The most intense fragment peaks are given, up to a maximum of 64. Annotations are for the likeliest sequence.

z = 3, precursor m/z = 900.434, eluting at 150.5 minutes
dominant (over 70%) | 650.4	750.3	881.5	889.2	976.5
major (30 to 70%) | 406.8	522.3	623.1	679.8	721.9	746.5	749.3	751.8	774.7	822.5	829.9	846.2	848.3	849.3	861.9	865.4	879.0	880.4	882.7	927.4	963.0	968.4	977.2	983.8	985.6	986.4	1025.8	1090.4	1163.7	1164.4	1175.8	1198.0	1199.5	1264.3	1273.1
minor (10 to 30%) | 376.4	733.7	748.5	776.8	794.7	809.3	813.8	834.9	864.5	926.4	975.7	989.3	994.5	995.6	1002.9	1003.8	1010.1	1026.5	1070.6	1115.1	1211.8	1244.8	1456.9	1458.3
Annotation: 623.1 [y10++] | 650.4 [y5] | 749.3 [y6] | 848.3 [y7] | 880.4 [b6] | 926.4 [b14++] | 968.4 [y16++] | 975.7 [b15++] | 985.6 [y8] | 1025.8 [b16++] | 1090.4 [b17++] | 1163.7 [b18++] | 1199.5 [b19++] | 1244.8 [y10]
Peptide: (tmt)-ISMGFDLSEMDMQHVVQ(deam)FAQR, probability 50%; alternatively (tmt)-ISMGFDLSEMDMQHVVQFAQ(deam)R, probability 40%
The peaks do not settle the modification site.

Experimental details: The sample was prepared from Paratrimastix pyriformis. Sample conditions: material: cells; tmt channels: differential centrifugation subcellular fractions (LOPIT). The proteins had been digested by trypsin. How were the spectra acquired? On Orbitrap Fusion, using CID. Fragment masses are of low resolution, good to about 0.5 m/z.